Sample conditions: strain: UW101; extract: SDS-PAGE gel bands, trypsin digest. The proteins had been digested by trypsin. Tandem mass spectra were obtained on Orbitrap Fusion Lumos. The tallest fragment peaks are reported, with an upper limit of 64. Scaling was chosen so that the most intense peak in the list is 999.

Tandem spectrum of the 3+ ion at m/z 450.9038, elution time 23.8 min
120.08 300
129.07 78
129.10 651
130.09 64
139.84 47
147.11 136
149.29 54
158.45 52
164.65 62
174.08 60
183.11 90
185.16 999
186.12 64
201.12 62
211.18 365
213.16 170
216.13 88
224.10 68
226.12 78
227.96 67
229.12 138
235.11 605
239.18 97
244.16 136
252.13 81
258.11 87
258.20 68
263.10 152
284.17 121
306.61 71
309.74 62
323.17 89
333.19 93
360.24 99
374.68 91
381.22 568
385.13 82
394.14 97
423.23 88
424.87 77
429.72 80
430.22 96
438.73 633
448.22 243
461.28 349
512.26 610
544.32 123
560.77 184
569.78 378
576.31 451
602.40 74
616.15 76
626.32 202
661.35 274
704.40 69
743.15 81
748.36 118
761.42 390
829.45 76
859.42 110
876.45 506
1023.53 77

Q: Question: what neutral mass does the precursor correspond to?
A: 1349.690 Da = 3 × (m/z − 1.00728).

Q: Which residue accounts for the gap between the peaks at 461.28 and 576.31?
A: They sit 115.03 apart, and that matches aspartate (D) (residue mass 115.03).

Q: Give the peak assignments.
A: 120.08 (imm F), 129.10 (y1-H2O), 130.09 (y1-NH3), 147.11 (y1), 185.16 (a2), 186.12 (GK internal), 201.12 (LD-CO internal), 213.16 (b2), 229.12 (LD internal), 235.11 (DF-CO internal), 263.10 (DF internal), 360.24 (y3), 381.22 (y7++), 429.72 (y8-H2O++), 430.22 (y8-NH3++), 438.73 (y8++), 448.22 (FN[Deamidated]GK internal), 461.28 (y4), 512.26 (y9++), 560.77 (y10-H2O++), 569.78 (y10++), 576.31 (y5), 626.32 (y11++), 704.40 (y6), 761.42 (y7), 859.42 (y8-NH3), 876.45 (y8), 1023.53 (y9)

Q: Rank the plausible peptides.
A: VLDFN[Deamidated]GKDTGRK
How sure: 99%
Runners-up: none

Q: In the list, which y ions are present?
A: y1, y3, y4, y5, y6, y7, y8, y9, y10 and y11.

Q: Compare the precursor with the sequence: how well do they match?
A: Referenced to the computed m/z of 450.9053, the error is -3.2 ppm.

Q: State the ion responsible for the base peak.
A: The m/z 185.16 peak is a2, meaning the first 2 residues (VL), charge 1+, minus CO.